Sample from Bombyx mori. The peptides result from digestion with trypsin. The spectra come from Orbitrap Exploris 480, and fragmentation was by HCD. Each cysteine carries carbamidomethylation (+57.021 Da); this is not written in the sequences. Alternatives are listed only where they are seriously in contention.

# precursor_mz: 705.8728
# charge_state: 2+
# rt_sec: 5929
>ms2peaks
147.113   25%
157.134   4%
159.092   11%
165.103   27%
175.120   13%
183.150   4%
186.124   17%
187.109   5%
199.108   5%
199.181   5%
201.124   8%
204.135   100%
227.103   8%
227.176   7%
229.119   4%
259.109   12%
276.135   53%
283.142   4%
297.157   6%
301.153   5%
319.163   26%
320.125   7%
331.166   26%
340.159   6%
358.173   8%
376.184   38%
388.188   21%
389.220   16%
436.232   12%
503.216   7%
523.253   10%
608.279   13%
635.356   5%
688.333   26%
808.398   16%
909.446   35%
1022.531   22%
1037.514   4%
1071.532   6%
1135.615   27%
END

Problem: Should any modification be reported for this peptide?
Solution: Modifications to report: none.

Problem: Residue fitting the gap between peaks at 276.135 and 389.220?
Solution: The interval measures 113.085 and matches leucine or isoleucine (L/I), residue mass 113.084.

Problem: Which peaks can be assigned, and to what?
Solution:
276.135: b2
909.446: y8
1135.615: y10
1022.531: y9
389.220: b3
808.398: y7
608.279: y5
175.120: y1
436.232: y3
259.109: b2-NH3
320.125: internal-GDF

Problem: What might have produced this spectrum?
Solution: FQLLTTVGDFNR [99%]